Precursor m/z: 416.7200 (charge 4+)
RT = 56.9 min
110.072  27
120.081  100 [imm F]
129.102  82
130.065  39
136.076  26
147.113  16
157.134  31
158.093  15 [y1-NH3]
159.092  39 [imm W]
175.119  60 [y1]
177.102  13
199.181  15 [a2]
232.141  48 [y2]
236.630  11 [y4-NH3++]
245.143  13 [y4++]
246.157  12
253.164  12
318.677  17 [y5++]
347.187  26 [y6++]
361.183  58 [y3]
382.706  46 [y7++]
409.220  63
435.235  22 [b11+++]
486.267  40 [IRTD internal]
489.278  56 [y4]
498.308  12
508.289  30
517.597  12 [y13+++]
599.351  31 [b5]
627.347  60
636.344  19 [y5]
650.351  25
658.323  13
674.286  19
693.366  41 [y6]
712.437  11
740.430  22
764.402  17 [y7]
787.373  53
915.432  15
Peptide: IIRTDWDAGFKEGR
Confidence: 99%
Other possibilities: none found
Modified residues: none; Elemental formula: C74H114N22O22; Matched intensity: 54%; Taxon: Homo sapiens; Observed mass: 1662.851 Da

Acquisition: Origin (species): Homo sapiens. Proteins were subjected to digestion with trypsin. For these spectra the fragmentation method was HCD.